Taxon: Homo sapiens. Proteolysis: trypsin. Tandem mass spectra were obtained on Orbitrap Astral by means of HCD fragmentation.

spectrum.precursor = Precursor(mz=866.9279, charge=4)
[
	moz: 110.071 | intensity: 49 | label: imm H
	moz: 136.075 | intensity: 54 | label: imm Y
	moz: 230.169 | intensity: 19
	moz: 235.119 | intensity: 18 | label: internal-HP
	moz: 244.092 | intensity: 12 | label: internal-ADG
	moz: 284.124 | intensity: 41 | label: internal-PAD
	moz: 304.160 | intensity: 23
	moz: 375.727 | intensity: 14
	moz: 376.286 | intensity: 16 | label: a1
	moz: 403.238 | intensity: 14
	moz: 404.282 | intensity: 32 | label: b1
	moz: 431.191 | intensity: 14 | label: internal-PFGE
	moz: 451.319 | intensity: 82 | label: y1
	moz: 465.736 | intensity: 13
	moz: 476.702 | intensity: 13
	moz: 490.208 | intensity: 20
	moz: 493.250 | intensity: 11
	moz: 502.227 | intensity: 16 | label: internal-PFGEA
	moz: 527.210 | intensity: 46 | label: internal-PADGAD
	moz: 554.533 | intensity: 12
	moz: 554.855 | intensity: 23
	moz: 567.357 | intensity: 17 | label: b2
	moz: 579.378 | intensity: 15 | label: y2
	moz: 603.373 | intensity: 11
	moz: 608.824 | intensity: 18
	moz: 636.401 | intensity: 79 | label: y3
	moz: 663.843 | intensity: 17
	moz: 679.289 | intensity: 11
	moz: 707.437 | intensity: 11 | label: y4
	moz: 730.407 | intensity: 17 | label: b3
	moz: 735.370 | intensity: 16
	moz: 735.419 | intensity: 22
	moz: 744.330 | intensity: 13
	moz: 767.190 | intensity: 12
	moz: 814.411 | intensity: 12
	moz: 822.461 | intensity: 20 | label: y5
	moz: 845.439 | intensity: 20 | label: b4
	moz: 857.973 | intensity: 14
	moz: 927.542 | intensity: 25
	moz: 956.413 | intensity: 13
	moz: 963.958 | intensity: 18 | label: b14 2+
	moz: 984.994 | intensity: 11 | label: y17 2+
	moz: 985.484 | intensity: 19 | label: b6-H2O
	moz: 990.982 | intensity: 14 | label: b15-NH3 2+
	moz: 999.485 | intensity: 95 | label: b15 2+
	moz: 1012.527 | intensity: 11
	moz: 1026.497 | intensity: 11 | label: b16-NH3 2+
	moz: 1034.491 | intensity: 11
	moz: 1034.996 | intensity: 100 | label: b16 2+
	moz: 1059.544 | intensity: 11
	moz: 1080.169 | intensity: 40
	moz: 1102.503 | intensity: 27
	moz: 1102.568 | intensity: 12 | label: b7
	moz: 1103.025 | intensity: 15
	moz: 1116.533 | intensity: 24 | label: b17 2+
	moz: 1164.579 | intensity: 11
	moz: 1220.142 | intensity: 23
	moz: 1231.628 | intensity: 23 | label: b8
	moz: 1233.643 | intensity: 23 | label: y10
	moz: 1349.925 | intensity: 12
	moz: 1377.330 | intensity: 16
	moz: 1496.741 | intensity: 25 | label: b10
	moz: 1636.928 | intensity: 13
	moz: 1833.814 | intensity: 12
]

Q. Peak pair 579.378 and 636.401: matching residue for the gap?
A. A residue mass of 57.021, that of glycine (G), matches the observed gap of 57.023.

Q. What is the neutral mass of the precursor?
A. The m/z less the proton mass (1.00728), all multiplied by 4, is 3463.682 Da.

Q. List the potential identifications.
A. [+304.2071]-VYYDGTVEQHPFGEAAYPADGADAGQK[+304.2071]
Reliability: almost certain
Competing matches: -

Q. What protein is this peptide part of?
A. UPF0669 protein C6orf120 (C6orf120, Q7Z4R8), residues 133 to 159.

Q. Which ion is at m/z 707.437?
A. That's y4 at m/z 707.437, in other words the last 4 residues (AGQK), charge 1+.

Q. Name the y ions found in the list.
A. y1, y2, y3, y4, y5, y10 and y17.